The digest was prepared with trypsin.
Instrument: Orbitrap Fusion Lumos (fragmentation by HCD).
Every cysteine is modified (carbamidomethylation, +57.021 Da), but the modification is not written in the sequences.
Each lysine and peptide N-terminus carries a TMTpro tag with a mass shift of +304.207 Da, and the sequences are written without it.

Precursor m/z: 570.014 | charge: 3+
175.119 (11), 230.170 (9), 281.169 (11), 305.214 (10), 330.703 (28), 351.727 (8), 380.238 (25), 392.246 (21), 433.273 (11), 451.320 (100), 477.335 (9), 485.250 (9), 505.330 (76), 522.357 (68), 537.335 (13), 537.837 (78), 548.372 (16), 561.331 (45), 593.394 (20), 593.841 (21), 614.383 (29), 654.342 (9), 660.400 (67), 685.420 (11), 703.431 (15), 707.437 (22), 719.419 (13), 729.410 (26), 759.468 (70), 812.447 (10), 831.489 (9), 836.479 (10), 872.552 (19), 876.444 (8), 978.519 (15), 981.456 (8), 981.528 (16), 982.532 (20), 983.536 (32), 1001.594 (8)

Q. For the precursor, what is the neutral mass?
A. In daltons, 1707.020, from (m/z − 1.00728) × 3.

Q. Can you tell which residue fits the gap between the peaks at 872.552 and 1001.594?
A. It works out to 129.042, which fits glutamate (E) (residue mass 129.043).

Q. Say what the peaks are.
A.
305.214: tag ion
433.273: b1
451.320: y1
505.330: y2-NH3
522.357: y2
561.331: b2
593.394: y3
660.400: b3
707.437: y4
759.468: b4
836.479: y5
872.552: b5
1001.594: b6

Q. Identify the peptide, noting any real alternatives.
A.
#1 QQVVLENAAK - 99%

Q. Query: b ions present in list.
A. b1, b2, b3, b4, b5 and b6.

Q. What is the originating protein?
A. Exosome complex component 10 (EXOSC10, Q01780), residues 769 to 778.

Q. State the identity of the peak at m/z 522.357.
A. What appears at m/z 522.357 is y2, namely the last 2 residues (AK), charge 1+.

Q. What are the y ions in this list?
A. y1, y2, y3, y4 and y5.